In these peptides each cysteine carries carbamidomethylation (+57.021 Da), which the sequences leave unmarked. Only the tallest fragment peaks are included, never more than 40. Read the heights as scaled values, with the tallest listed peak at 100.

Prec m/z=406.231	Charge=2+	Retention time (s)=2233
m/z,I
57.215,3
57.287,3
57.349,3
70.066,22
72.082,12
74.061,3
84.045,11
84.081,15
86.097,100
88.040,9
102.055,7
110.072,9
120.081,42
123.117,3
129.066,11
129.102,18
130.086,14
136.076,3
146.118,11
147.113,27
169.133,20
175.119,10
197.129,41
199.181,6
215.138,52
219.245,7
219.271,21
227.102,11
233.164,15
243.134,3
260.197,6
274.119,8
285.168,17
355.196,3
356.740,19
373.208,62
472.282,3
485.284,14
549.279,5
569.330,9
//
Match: EIPVPEK [highly likely, 95%]
Mods: none; Chemical formula: C37H62N8O12; Matched intensity: 68%; Bonds covered: 4 of 6; From protein: LD27203p (Vajk4, Q7K0W4); Taxon: Drosophila melanogaster; Neutral mass: 810.447 Da; Order taken from the database: E1-I2, P5-E6
Peak assignments: 70.066 = immonium P, 72.082 = immonium V, 84.045 = immonium E-18, 84.081 = immonium K-17, 86.097 = immonium L/I, 102.055 = a1, 129.102 = y1-18, 130.086 = y1-17, 147.113 = y1, 169.133 = internal PV-28, 197.129 = internal PV, 215.138 = a2, 227.102 = internal PE, 243.134 = b2, 285.168 = y5^2, 355.196 = y3-18, 373.208 = y3, 472.282 = y4, 569.330 = y5

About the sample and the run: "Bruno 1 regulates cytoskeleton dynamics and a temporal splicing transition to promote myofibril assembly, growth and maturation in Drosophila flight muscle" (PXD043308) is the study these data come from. This sample is of Drosophila melanogaster origin. The study examines how the CELF family RNA-binding protein Bruno 1 (Bru1) controls myofibril assembly, growth and maturation and a developmental splicing transition in Drosophila indirect flight muscle. Whole-proteome label-free mass spectrometry compared control (w1118) and bru1 mutant (bru1M2) flight muscle at 72 h after puparium formation and in 1-day adults, with 4 biological replicates per genotype, alongside mRNA-Seq. Sample conditions: material: flight muscle. Cleaved with trypsin. These are HCD spectra acquired on Q Exactive HF.